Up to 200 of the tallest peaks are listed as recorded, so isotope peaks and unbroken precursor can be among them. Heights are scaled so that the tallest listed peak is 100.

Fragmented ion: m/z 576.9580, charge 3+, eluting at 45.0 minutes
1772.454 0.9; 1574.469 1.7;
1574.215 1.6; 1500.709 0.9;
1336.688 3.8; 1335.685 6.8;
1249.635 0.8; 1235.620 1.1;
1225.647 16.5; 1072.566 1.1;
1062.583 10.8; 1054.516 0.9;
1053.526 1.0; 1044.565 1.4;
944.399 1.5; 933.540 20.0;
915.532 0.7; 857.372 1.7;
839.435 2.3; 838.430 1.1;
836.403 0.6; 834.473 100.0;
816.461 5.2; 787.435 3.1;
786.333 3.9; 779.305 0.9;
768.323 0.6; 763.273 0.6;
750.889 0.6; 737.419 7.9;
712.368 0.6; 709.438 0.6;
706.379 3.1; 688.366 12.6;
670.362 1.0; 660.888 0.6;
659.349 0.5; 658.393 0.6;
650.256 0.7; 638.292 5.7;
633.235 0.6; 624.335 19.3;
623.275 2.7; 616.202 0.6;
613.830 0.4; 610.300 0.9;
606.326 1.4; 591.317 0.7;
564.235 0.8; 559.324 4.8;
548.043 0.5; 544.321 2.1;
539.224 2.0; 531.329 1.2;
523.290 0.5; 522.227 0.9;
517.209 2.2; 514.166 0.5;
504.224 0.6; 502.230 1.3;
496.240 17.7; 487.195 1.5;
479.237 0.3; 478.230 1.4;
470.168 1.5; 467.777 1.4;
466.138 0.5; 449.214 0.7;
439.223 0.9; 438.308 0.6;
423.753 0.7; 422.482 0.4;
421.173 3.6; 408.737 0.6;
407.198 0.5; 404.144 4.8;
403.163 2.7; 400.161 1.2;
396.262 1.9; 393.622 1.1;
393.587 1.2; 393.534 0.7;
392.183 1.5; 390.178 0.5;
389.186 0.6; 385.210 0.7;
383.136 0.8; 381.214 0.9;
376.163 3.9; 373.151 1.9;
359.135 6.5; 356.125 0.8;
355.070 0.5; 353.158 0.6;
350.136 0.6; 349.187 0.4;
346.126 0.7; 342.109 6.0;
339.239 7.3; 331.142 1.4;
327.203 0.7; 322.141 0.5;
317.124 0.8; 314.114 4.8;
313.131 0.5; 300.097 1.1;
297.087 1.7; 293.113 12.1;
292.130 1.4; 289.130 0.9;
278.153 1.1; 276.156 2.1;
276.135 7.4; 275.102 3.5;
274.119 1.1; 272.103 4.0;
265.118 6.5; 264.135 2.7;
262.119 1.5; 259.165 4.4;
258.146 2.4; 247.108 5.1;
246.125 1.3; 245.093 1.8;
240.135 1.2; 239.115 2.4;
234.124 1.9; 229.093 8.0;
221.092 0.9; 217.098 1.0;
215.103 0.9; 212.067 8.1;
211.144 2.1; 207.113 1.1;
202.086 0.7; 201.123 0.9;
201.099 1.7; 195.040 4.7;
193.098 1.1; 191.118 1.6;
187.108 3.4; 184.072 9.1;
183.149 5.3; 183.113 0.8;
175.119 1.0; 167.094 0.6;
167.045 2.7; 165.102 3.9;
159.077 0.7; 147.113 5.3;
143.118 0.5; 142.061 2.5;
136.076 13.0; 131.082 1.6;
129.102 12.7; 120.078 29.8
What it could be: {"NNFQYEVPLKGYEK": "near certain, 99%"}
Calculated mass: 1727.8519 Da | Precursor error: +0.2 ppm | Matched intensity: 72% | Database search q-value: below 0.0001 | Source protein: Glutathione hydrolase proenzyme (ggt, A0A0B7GPJ9) | Position in protein: 527-540 | Neutral mass: 1727.852 Da
Annotated peaks: 147.113 -> y1, 276.156 -> y2, 439.223 -> y3, 496.240 -> y4, 624.335 -> y5, 737.419 -> y6, 834.473 -> y7, 933.540 -> y8, 1062.583 -> y9, 1225.647 -> y10, 750.889 -> y12^2, 229.093 -> b2, 376.163 -> b3, 504.224 -> b4, 129.102 -> y1-H2O, 258.146 -> y2-H2O, 478.230 -> y4-H2O, 606.326 -> y5-H2O, 816.461 -> y7-H2O, 408.737 -> y7-H2O^2, 915.532 -> y8-H2O, 1044.565 -> y9-H2O, 1335.685 -> y11-H2O, 212.067 -> b2-NH3, 359.135 -> b3-NH3, 487.195 -> b4-NH3, 650.256 -> b5-NH3, 779.305 -> b6-NH3, 201.099 -> a2, 183.149 -> int(PL-CO), 193.098 -> int(GY-CO), 211.144 -> int(PL), 221.092 -> int(GY), 234.124 -> int(NF-CO), 262.119 -> int(NF), 264.135 -> int(QY-CO), 265.118 -> int(YE-CO), 275.102 -> int(YE-H2O), 276.135 -> int(FQ), 292.130 -> int(QY), 293.113 -> int(YE), 339.239 -> int(PLK), 349.187 -> int(KGY), 350.136 -> int(GYE), 390.178 -> int(NFQ), 392.183 -> int(YEV), 396.262 -> int(PLKG), 403.163 -> int(QYE-H2O), 421.173 -> int(QYE), 438.308 -> int(VPLK), 559.324 -> int(PLKGY), 688.366 -> int(PLKGYE), 120.078 -> Imm-F, 136.076 -> Imm-Y, 479.237 -> y4-H2O isotope, 1336.688 -> y11-H2O isotope
Further peaks fit a co-eluting peptide: THNEGVFSAYTDEMK (3+, m/z 576.92): 239.115 -> b2, 278.153 -> y2, 353.158 -> b3, 407.198 -> y3, 522.227 -> y4, 539.224 -> b5, 623.275 -> y5, 638.292 -> b6, 786.333 -> y6, 857.372 -> y7, 944.399 -> y8

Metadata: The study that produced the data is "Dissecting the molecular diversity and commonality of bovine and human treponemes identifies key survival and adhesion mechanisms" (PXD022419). Sample details: organism: Treponema phagedenis; material: cell pellet. Proteolysis: trypsin. Mass spectrometer: Q Exactive.